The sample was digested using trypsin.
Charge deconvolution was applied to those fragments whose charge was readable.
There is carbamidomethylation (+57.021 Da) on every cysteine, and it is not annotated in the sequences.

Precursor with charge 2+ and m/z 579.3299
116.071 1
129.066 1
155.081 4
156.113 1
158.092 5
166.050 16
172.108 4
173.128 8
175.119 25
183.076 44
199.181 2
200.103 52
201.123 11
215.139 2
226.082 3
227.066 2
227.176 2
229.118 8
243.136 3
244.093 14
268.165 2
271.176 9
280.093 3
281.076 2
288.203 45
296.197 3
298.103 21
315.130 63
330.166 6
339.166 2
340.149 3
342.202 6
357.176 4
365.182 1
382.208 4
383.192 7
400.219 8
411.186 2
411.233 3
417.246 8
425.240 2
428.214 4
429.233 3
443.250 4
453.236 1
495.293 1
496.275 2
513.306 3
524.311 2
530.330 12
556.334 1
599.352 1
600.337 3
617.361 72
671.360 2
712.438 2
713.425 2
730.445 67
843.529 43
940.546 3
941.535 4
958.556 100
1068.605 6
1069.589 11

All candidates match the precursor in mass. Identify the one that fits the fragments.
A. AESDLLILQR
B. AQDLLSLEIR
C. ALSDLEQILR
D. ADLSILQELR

B, sequence AQDLLSLEIR.

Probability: 0.99
Explained peaks: 158.092 is y1-NH3, 172.108 is a2, 173.128 is internal LS-CO, 175.119 is y1, 183.076 is b2-NH3, 199.181 is internal LL-CO, 200.103 is b2, 201.123 is internal LS, 215.139 is internal LE-CO, 227.176 is internal LL, 229.118 is internal DL, 243.136 is internal LE, 244.093 is internal QD, 271.176 is y2-NH3, 288.203 is y2, 298.103 is b3-NH3, 315.130 is b3, 330.166 is internal SLE, 342.202 is internal DLL, 357.176 is internal QDL, 400.219 is y3-NH3, 411.186 is b4-NH3, 417.246 is y3, 428.214 is b4, 429.233 is internal DLLS, 443.250 is internal LSLE, 513.306 is y4-NH3, 530.330 is y4, 599.352 is y5-H2O, 600.337 is y5-NH3, 617.361 is y5, 712.438 is y6-H2O, 713.425 is y6-NH3, 730.445 is y6, 843.529 is y7, 940.546 is y8-H2O, 941.535 is y8-NH3, 958.556 is y8, 1068.605 is y9-H2O, 1069.589 is y9-NH3